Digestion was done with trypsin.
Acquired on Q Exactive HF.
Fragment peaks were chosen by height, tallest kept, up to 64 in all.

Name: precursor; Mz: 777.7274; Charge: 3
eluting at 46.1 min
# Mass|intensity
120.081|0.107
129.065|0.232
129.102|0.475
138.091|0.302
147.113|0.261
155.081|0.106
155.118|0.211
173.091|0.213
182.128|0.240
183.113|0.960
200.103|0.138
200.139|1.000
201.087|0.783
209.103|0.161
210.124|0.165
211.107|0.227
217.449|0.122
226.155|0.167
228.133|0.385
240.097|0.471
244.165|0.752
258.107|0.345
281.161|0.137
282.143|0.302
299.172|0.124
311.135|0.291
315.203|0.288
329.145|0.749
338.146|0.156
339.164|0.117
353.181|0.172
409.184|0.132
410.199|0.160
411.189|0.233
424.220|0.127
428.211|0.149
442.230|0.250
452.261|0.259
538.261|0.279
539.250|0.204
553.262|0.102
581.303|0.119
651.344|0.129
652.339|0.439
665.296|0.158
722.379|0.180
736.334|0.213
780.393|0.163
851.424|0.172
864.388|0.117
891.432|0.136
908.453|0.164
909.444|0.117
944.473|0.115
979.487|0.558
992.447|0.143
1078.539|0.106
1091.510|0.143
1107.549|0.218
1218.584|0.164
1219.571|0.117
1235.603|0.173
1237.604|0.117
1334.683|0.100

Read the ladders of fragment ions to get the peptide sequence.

Precursor m/z 777.7274 at 3+ works out to 2330.160 Da neutral mass.

y ladder as read from the C-terminus, with water plus a proton (19.018) as the base:
y1 147.113: +128.095 = K
y2 244.165: +97.052 = P
y3 315.203: +71.038 = A
y4 452.261: +137.058 = H
y5 581.303: +129.042 = E
y6 652.339: +71.036 = A
y7 780.393: +128.054 = Q
y8 908.453: +128.060 = Q
y9 979.487: +71.034 = A
y10 1107.549: +128.062 = Q
y11 1235.603: +128.054 = Q
y12 1334.683: +99.080 = V
Step from the last y ion to MH+: 996.48 = unidentified residues

With a proton (1.007) as the starting point, the b ladder from the N-terminus reads:
b2 228.133: +227.126 = tentatively A + R, or L/I + N, or Q + V, order unknown
b3 299.172: +71.039 = A
b4 428.211: +129.039 = E

b 428.211 plus y 1334.683 differs from the neutral mass plus two protons by 569.28 = unidentified residues

Together the steps give <gap 227.126>AE<gap 569.28>VQQAQQAEHAPK, with each open stretch written as its mass.

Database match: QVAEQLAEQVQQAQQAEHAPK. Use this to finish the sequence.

QV weighs 227.127, for the gap of 227.126.
QLAEQ weighs 569.281, for the gap of 569.28.
Total: 2330.161 Da calculated, 2330.160 Da from the precursor.

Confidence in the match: high, 99%
Peak annotations:
129.10,y1-H2O
147.11,y1
173.09,internal AE-CO
200.10,internal QA
200.14,a2
201.09,internal AE
209.10,internal HA
210.12,b2-H2O
211.11,b2-NH3
226.16,y2-H2O
228.13,b2
240.10,internal EQ-H2O
244.17,y2
258.11,internal EQ
281.16,b3-H2O
282.14,b3-NH3
299.17,b3
311.14,internal AEQ-H2O
315.20,y3
329.15,internal AEQ
338.15,internal AEH
409.18,internal AEHA
410.20,b4-H2O
411.19,b4-NH3
428.21,b4
442.23,internal AEQL
452.26,y4
538.26,b5-H2O
539.25,b5-NH3
581.30,y5
651.34,b6-H2O
652.34,y6
722.38,b7-H2O
780.39,y7
851.42,b8-H2O
891.43,y8-NH3
908.45,y8
979.49,y9
1078.54,b10-H2O
1107.55,y10
1218.58,y11-NH3
1235.60,y11
1334.68,y12